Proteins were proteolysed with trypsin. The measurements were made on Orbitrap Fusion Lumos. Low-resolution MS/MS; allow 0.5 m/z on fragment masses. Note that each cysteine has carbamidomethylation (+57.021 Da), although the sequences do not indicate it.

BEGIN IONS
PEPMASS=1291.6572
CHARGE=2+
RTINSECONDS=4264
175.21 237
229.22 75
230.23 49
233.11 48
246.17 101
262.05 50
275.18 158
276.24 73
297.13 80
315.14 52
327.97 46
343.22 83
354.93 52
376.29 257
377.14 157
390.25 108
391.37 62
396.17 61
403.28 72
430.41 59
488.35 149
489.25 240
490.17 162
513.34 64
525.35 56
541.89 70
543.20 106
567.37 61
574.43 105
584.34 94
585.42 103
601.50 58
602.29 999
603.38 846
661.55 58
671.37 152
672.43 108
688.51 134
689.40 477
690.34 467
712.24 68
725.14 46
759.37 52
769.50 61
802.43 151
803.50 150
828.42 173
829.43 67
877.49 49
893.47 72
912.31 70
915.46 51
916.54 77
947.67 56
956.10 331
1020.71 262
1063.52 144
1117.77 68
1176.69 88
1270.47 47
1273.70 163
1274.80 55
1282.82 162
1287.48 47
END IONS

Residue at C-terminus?
Arginine, written R.

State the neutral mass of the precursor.
2581.300 Da, where the mass equals 2 times (m/z − 1.00728).

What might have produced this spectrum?
VNTVEERPGGAANVAMNIASLGANAR
Confidence: high, 99%
Competing matches: -

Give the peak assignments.
| m/z | ion |
|---|---|
| 175.21 | y1 |
| 246.17 | y2 |
| 488.35 | y5 |
| 601.50 | y6 |
| 688.51 | y7 |
| 759.37 | y8 |
| 1117.77 | y11 |
| 956.10 | y20^2 |
| 1020.71 | y21^2 |
| 315.14 | b3 |
| 672.43 | b6 |
| 828.42 | b7 |
| 229.22 | y2-NH3 |
| 343.22 | y3-NH3 |
| 584.34 | y6-NH3 |
| 671.37 | y7-NH3 |
| 297.13 | b3-H2O |
| 396.17 | b4-H2O |
| 525.35 | b5-H2O |
| 1282.82 | p-H2O^2 |
| 829.43 | b7 M+1 |

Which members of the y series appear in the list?
y1, y2, y5, y6, y7, y8, y11, y20 and y21.

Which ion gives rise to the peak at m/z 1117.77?
Ion: y11. m/z: 1117.77. Corresponds to the last 11 residues (MNIASLGANAR), charge 1+.

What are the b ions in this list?
b3, b6 and b7.

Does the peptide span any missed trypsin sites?
No site was missed.